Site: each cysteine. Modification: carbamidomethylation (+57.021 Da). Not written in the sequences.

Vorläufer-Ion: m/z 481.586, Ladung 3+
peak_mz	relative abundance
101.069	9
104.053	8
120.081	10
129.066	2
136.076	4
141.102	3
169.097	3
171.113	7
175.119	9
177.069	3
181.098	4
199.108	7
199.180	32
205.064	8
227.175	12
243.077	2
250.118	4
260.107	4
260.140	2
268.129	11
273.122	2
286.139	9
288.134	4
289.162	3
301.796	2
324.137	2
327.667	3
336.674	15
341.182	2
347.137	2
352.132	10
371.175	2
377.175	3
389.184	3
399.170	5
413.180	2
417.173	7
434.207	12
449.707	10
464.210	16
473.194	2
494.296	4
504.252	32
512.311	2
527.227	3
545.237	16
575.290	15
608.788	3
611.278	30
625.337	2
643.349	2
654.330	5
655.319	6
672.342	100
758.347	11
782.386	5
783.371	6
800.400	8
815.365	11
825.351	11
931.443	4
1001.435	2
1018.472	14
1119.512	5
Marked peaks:
mz,ion
175.119,y1 +R
289.162,y2 +N
504.252,y4 +SQ
575.290,y5 +A
672.342,y6 +P
336.674,y6++
800.400,y7 +Q
931.443,y8 +M
1018.472,y9 +S
1119.512,y10 +T
608.788,y11++ +P
227.175,b2 +IL
512.311,b5 +PTS
643.349,b6 +M
654.330,y6-H2O
655.319,y6-NH3
327.667,y6-H2O++
782.386,y7-H2O
783.371,y7-NH3
494.296,b5-H2O
625.337,b6-H2O
199.180,a2
141.102,PA-CO internal
169.097,PA internal
171.113,PT-CO internal
181.098,PT-H2O internal
199.108,PT internal
260.107,MQ internal
268.129,PTS-H2O internal
286.139,PTS internal
347.137,SMQ internal
545.237,PTSMQ internal
104.053,imm(M)
Ranking: {"ILPTSMQPASQNR": 0.99}
Modified residues: none; Bond coverage: 10 of 12; Organism: Sordaria macrospora; Observed mass: 1441.736 Da
Looks chimeric with: M(ox)GFFSSDR [z=2] - b2 205.064, b3 352.132, y3 377.175, y4 464.210, y5 611.278, y6 758.347, y7 815.365

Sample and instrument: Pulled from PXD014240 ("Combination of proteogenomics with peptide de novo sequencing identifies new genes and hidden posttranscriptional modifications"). The sample material stems from Sordaria macrospora. Experimental condition: strain: R19027 (wild type); genotype: wild type; genome: PRJNA391581; material: mycelium; time: 7 days; medium: BMM liquid medium; method: trypsin digestion, pH 8. Proteins were cut into peptides with trypsin.